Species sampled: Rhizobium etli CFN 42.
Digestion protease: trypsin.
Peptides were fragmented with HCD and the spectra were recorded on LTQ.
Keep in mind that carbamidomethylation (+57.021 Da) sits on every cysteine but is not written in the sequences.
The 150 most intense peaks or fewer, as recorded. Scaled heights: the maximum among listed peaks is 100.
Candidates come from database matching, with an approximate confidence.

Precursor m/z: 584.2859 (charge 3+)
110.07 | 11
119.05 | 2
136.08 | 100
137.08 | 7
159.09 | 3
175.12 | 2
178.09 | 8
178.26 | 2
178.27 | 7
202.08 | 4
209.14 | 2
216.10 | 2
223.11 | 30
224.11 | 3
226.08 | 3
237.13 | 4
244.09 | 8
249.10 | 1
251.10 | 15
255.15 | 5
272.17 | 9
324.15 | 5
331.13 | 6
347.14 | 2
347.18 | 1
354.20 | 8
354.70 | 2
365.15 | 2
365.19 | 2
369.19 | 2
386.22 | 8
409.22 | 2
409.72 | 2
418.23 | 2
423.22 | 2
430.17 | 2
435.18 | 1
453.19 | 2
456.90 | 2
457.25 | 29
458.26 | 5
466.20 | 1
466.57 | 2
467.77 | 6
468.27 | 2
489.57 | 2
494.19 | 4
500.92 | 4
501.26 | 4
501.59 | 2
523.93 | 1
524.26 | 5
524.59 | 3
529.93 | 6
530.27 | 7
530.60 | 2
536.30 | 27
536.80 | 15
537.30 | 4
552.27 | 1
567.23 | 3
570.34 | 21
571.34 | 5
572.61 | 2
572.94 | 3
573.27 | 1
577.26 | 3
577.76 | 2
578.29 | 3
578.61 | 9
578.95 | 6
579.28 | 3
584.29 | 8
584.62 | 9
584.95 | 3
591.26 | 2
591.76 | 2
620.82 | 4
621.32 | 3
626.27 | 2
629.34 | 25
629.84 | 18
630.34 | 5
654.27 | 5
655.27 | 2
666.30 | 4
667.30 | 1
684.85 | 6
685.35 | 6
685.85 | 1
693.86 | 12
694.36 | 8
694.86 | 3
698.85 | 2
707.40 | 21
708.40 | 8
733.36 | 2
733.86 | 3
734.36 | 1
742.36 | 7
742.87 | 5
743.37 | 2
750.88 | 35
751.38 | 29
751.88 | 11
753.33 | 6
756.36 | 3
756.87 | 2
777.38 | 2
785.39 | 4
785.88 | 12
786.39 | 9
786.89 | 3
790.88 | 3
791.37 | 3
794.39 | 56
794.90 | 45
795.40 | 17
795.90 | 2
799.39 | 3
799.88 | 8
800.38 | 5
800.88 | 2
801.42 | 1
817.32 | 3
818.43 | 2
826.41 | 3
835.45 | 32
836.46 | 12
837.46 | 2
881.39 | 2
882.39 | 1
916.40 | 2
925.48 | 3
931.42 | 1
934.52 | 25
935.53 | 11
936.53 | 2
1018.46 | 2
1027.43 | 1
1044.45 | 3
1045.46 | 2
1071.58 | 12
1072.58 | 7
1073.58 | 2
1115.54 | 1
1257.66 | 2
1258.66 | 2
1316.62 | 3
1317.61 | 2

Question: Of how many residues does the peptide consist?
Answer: Length: 14 residues.

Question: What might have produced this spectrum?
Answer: YSNEWHVQHLANPR
Conf.: very high
Other candidates: n/a

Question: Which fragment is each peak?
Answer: 175.12: y1+; 272.17: y2+; 386.22: y3+; 457.25: y4+; 570.34: y5+; 707.40: y6+; 354.20: y6++; 835.45: y7+; 418.23: y7++; 934.52: y8+; 467.77: y8++; 1071.58: y9+; 536.30: y9++; 1257.66: y10+; 629.34: y10++; 693.86: y11++; 750.88: y12++; 500.92: y12+++; 794.39: y13++; 529.93: y13+++; 251.10: b2+; 365.15: b3+; 494.19: b4+; 817.32: b6+; 916.40: b7+; 1044.45: b8+; 591.26: b9++; 255.15: y2-NH3+; 369.19: y3-NH3+; 818.43: y7-NH3+; 409.72: y7-NH3++; 620.82: y10-NH3++; 684.85: y11-H2O++; 742.36: y12-NH3++; 785.39: y13-H2O++; 785.88: y13-NH3++; 347.14: b3-H2O+; 1027.43: b8-NH3+; 223.11: a2+; 466.20: a4+; 578.29: parent-H2O+++; 578.61: parent-NH3+++; 584.29: parent+++; 202.08: internal-SN; 209.14: internal-HV-CO; 216.10: internal-NE-CO; 226.08: internal-NE-H2O; 237.13: internal-HV; 244.09: internal-NE; 324.15: internal-WH; 331.13: internal-SNE; 365.19: internal-HVQ; 423.22: internal-WHV; 430.17: internal-NEW; 435.18: internal-EWH-H2O; 453.19: internal-EWH; 567.23: internal-NEWH; 110.07: imm H; 136.08: imm Y; 159.09: imm W; 137.08: imm Y isotope; 224.11: a2+ isotope; 354.70: y6++ isotope; 458.26: y4+ isotope; 468.27: y8++ isotope; 501.26: y12+++ isotope; 501.59: y12+++ 2nd isotope; 530.27: y13+++ isotope; 530.60: y13+++ 2nd isotope; 536.80: y9++ isotope; 537.30: y9++ 2nd isotope; 571.34: y5+ isotope; 578.95: parent-NH3+++ isotope; 579.28: parent-NH3+++ 2nd isotope; 584.62: parent+++ isotope; 584.95: parent+++ 2nd isotope; 591.76: b9++ isotope; 621.32: y10-NH3++ isotope; 629.84: y10++ isotope; 630.34: y10++ 2nd isotope; 685.35: y11-H2O++ isotope; 685.85: y11-H2O++ 2nd isotope; 694.36: y11++ isotope; 694.86: y11++ 2nd isotope; 708.40: y6+ isotope; 742.87: y12-NH3++ isotope; 743.37: y12-NH3++ 2nd isotope; 751.38: y12++ isotope; 751.88: y12++ 2nd isotope; 786.39: y13-NH3++ isotope; 786.89: y13-NH3++ 2nd isotope; 794.90: y13++ isotope; 795.40: y13++ 2nd isotope; 795.90: y13++ 3rd isotope; 836.46: y7+ isotope; 837.46: y7+ 2nd isotope; 935.53: y8+ isotope; 936.53: y8+ 2nd isotope; 1045.46: b8+ isotope; 1072.58: y9+ isotope; 1073.58: y9+ 2nd isotope; 1258.66: y10+ isotope